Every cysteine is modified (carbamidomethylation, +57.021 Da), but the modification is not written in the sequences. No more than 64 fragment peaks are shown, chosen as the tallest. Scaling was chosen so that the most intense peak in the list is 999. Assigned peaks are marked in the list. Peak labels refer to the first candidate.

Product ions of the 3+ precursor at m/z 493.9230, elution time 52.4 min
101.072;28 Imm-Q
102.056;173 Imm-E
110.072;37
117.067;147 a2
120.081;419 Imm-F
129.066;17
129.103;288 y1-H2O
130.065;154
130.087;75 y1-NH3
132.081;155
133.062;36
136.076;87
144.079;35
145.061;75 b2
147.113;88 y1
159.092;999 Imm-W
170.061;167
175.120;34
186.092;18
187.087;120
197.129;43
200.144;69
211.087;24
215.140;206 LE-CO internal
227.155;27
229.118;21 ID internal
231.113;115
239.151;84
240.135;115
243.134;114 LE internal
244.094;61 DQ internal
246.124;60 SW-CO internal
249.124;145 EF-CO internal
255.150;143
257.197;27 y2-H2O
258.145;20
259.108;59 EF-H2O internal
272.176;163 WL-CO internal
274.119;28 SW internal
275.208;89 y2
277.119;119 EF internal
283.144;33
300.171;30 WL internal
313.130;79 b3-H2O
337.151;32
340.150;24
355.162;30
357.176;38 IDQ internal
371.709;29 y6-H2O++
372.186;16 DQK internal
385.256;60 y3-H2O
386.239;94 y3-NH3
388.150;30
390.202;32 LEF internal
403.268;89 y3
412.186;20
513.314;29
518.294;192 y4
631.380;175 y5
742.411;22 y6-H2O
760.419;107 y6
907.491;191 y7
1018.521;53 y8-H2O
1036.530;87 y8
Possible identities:
1) GSWLEFEIDQKK - firm, 99%
Monoisotopic mass: 1478.7405 Da
Bond coverage: 9 of 11
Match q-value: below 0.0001
Measured neutral mass: 1478.747 Da

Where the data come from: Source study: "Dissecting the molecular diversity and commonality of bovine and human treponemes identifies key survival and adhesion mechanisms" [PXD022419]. Experimental condition: material: cell pellet. Protease for the digest: trypsin. The mass spectrometer was Q Exactive.